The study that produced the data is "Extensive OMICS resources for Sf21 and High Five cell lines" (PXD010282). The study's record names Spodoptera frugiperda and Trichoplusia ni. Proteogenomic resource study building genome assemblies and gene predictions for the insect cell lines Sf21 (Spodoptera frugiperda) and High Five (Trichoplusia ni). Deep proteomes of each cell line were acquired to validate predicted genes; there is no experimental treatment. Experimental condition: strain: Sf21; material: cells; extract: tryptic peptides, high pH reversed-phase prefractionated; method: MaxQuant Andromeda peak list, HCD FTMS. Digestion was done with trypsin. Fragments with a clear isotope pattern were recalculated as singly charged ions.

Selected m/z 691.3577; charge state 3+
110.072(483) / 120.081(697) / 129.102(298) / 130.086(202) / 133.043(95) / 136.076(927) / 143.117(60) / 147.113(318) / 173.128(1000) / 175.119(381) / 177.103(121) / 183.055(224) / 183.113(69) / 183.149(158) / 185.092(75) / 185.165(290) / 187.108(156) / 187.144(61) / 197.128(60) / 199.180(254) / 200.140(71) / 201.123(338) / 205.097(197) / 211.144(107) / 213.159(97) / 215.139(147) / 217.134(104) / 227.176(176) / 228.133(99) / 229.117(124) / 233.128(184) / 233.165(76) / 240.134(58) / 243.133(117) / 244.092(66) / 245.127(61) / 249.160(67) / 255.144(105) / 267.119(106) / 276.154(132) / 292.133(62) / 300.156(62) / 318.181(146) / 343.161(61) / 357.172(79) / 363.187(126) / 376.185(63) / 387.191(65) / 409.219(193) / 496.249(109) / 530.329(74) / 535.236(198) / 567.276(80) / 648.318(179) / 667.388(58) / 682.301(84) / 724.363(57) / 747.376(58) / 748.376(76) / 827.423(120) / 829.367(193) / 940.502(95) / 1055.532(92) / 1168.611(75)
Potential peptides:
1) ILVENLPSTYLFDYQEK: 90%
Calculated monoisotopic mass: 2071.0514 Da | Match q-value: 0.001
Assigned peaks: 120.081 (immonium F) | 129.102 (y1-18) | 130.086 (y1-17) | 136.076 (immonium Y) | 147.113 (y1) | 199.180 (a2) | 227.176 (b2) | 276.154 (y2) | 343.161 (int VEN) | 376.185 (int LFD) | 387.191 (y3-17) | 567.276 (y4) | 682.301 (y5) | 829.367 (y6)